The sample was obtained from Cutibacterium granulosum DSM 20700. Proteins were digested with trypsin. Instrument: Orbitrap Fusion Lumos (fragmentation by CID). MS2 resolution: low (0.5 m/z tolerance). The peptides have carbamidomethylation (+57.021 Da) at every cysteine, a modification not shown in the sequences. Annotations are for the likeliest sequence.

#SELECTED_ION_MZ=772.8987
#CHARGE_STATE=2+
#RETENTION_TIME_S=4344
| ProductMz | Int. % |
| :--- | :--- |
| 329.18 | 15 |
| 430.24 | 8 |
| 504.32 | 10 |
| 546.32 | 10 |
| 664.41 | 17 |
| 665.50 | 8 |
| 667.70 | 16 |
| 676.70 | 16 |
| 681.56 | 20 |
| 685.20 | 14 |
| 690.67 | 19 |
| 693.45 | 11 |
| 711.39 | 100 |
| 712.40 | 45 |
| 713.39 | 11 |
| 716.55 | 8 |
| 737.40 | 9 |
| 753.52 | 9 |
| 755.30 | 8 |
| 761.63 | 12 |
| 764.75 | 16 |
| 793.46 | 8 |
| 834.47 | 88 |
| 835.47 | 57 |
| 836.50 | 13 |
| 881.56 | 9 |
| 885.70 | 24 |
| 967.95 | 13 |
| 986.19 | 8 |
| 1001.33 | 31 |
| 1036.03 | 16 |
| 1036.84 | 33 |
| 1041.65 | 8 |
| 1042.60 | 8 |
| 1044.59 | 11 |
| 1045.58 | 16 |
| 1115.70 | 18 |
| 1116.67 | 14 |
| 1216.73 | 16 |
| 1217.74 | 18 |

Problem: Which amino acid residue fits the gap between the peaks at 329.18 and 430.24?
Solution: It works out to 101.06, which fits threonine (T) (residue mass 101.05).

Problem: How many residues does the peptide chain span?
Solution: 13 residues long.

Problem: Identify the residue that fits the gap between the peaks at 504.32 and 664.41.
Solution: The spacing of 160.09 matches cysteine (C) with carbamidomethylation, whose residue mass is 160.03.

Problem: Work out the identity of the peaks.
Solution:
m/z 329.18: y2
m/z 430.24: y3
m/z 711.39: y6
m/z 881.56: y8
m/z 1041.65: y9
m/z 504.32: b4
m/z 664.41: b5
m/z 834.47: b7
m/z 1044.59: b9
m/z 1115.70: b10
m/z 1216.73: b11
m/z 693.45: y6-H2O
m/z 665.50: b5 M+1
m/z 712.40: y6 M+1
m/z 835.47: b7 M+1
m/z 1116.67: b10 M+1

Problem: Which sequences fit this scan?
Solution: FKDICGLPLATYF
Chance of being right: 0.99

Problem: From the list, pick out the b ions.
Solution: b4, b5, b7, b9, b10 and b11.

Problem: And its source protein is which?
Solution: Glycerol kinase (glpK, A0A9X5LUC9), residues 125 to 137; it is shared, with other genes numbering 1.

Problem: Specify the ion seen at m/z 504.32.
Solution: m/z: 504.32 | Ion: b4 | Description: the first 4 residues (FKDI), charge 1+